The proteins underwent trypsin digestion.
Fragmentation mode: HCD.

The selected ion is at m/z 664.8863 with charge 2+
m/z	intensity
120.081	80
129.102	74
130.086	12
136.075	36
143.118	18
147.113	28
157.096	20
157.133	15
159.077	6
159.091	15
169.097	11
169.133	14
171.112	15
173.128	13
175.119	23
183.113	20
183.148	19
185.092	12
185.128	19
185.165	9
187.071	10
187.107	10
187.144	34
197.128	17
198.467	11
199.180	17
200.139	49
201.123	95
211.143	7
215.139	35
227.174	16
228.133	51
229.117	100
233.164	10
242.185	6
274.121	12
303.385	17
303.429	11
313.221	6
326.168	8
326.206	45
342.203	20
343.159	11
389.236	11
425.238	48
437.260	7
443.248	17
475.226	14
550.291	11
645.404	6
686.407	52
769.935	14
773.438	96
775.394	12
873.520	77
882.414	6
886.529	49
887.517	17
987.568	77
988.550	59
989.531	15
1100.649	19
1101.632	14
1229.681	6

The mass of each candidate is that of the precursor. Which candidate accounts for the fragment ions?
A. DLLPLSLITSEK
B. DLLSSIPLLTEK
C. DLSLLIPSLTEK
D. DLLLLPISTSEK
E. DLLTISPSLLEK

Answer E: DLLTISPSLLEK.

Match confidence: 99%
Ion assignments:
y1-H2O 129.102
y1-NH3 130.086
y1 147.113
a2 201.123
b2 229.117
b3 342.203
y3 389.236
b4-H2O 425.238
b4 443.248
y6 686.407
y7 773.438
y8 886.529
y9 987.568
y10 1100.649